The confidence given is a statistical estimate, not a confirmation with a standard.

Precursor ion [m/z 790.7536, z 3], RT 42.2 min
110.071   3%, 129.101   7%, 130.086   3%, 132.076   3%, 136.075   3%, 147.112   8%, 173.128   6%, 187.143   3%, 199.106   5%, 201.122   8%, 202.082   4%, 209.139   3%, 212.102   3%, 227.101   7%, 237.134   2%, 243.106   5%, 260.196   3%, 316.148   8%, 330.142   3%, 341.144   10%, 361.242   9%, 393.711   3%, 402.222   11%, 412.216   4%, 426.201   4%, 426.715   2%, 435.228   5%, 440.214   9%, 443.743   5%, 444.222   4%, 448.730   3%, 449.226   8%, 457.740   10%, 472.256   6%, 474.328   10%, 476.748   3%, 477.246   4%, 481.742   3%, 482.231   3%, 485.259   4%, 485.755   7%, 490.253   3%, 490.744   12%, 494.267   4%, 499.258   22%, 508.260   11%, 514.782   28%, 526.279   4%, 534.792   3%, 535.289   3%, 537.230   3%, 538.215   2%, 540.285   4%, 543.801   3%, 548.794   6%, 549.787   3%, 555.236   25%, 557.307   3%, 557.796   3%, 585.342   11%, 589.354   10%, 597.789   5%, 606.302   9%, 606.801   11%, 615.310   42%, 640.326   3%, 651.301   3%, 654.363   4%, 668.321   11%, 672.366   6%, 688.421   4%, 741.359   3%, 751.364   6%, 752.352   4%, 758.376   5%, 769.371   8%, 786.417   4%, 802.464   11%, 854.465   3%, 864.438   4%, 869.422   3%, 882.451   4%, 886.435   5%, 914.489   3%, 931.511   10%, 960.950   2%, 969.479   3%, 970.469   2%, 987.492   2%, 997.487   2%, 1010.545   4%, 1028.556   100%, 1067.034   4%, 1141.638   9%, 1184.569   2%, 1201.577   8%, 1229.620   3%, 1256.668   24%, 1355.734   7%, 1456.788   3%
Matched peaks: 147.112 y1 +K | 260.196 y2 +L | 361.242 y3 +T | 474.328 y4 +I | 589.354 y5 +D | 688.421 y6 +V | 802.464 y7 +N | 931.511 y8 +E | 1028.556 y9 +P | 514.782 y9 2+ | 1141.638 y10 +I | 1256.668 y11 +D | 1355.734 y12 +V | 1456.788 y13 +T | 472.256 b4 | 585.342 b5 +L | 672.366 b6 +S | 786.417 b7 +N | 393.711 b7 2+ | 457.740 b8 2+ +Q | 508.260 b9 2+ +T | 557.796 b10 2+ +V | 1229.620 b11 +D | 615.310 b11 2+ | 129.101 y1-H2O | 130.086 y1-NH3 | 1010.545 y9-H2O | 654.363 b6-H2O | 448.730 b8-H2O 2+ | 449.226 b8-NH3 2+ | 499.258 b9-H2O 2+ | 548.794 b10-H2O 2+ | 606.302 b11-H2O 2+ | 606.801 b11-NH3 2+ | 882.451 b16-H2O 2+ | 173.128 internal LS-CO | 199.106 internal PE-CO | 201.122 internal LS | 202.082 internal SN | 227.101 internal PE | 243.106 internal NQ | 316.148 internal TVD | 330.142 internal SNQ | 341.144 internal PEN | 440.214 internal PENV | 555.236 internal PENVD | 668.321 internal PENVDI
ID: M[Oxidation]KT[Dehydrated]ILSNQTVDIPENVDITLK (fairly confident)
Modified residues: oxidation on M1 and dehydration on T3; Molecular formula: C103H176N26O35S; Monoisotopic mass: 2369.2512 Da; Error: -5.2 ppm; Matched intensity: 71%; Backbone bonds with an ion: 17 of 20; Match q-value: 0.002; Protein match: Large ribosomal subunit protein uL6 (RPL9, P32969); Species: Homo sapiens; Neutral mass: 2369.239 Da; Stretches of unproven order: M1-I4

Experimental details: The specimen is from Homo sapiens. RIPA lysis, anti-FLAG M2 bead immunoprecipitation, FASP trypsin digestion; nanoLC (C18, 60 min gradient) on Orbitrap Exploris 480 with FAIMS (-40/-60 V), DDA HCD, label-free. The protein sample was treated with trypsin for digestion. Spectra were acquired by HCD fragmentation; the instrument was Orbitrap Exploris 480.